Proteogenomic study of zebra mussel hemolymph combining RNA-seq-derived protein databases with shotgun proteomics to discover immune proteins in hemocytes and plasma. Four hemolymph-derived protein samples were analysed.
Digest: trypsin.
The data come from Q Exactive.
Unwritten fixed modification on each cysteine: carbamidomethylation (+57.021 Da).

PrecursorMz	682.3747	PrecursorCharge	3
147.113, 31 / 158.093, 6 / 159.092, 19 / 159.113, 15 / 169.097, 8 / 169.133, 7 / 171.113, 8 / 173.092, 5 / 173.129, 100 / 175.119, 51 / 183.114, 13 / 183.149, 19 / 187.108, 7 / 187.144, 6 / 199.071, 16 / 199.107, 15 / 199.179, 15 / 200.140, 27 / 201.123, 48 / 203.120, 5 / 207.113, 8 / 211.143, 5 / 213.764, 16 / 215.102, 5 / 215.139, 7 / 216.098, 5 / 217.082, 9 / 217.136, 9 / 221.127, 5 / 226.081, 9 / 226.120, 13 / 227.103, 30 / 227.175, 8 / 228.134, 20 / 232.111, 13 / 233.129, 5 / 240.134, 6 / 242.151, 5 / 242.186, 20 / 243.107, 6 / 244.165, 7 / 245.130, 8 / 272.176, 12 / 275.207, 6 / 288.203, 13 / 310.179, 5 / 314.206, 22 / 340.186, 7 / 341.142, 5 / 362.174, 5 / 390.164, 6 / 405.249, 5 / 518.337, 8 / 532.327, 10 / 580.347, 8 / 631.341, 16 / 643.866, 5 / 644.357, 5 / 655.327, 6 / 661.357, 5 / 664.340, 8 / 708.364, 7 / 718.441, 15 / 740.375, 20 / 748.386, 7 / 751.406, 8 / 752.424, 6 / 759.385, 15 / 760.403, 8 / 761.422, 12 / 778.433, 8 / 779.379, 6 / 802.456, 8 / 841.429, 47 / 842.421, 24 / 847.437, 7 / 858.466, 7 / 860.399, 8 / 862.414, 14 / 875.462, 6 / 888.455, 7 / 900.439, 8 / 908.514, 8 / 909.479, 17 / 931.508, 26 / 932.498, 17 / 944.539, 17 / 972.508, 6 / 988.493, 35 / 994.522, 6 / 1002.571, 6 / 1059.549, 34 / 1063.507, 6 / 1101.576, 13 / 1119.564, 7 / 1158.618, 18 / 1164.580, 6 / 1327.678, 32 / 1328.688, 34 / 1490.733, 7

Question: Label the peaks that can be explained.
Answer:
147.11  y1
173.13  a2
183.11  b2-H2O
201.12  b2
275.21  y2
314.21  b3
340.19  internal-PEI
362.17  y6-NH3++
390.16  internal-YPE
405.25  y3-NH3
518.34  internal-ILKY
580.35  y5
655.33  y11-H2O++
664.34  y11++
718.44  b6
740.38  y6
841.43  y7
944.54  b8
988.49  y8
1101.58  y9
1327.68  y11
1328.69  y11 isotope
1490.73  y12

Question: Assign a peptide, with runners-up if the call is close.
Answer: SLILKYPEIFTCGTFKK (0.99)

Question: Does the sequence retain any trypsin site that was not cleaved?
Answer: Total missed: 2 (after K5 and K16).

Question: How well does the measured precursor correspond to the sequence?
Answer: The calculated m/z equals 682.3762; accordingly, the error equals -2.2 ppm.